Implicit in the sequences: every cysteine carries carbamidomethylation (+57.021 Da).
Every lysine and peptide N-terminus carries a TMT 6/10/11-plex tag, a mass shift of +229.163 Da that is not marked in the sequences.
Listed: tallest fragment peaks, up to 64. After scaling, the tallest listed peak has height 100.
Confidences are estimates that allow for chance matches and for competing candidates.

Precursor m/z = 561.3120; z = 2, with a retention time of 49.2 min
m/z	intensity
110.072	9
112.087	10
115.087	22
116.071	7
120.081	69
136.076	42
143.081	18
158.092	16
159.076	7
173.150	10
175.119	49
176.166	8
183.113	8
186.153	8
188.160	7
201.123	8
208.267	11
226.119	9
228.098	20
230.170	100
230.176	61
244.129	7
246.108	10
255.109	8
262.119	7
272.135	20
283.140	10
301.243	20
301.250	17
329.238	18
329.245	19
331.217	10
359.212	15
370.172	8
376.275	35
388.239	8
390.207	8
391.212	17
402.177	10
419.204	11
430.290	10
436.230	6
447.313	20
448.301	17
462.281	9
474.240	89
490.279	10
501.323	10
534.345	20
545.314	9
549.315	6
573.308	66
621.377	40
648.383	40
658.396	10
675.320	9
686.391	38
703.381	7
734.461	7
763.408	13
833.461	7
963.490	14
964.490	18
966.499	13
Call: EDVIFNR, very high, 99%
Chemical formula: C47[13C]4H81N12[15N]O15
Calculated mass: 1120.6080 Da
Precursor error: +1.3 ppm
Bond coverage: 6 of 6
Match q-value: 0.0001
Organism: Homo sapiens
Neutral mass: 1120.609 Da
Stretches of unproven order: none
Explained peaks: 112.087 [R-NH3 immonium] | 120.081 [F immonium] | 158.092 [y(1)-NH3] | 175.119 [y(1)] | 230.170 [cleaved tag] | 272.135 [y(2)-NH3] | 331.217 [a(1)] | 359.212 [b(1)] | 419.204 [y(3)-NH3] | 436.230 [y(3)] | 474.240 [b(2)] | 545.314 [a(3)] | 549.315 [y(4)] | 573.308 [b(3)] | 648.383 [y(5)] | 658.396 [a(4)] | 686.391 [b(4)] | 763.408 [y(6)] | 833.461 [b(5)]

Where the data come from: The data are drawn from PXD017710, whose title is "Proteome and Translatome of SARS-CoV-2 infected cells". Sampled organism(s): Homo sapiens. Experimental condition: run type: fraction series; material: cells; fraction: 3. Enzyme: trypsin. Data were collected with HCD fragmentation on Q Exactive HF.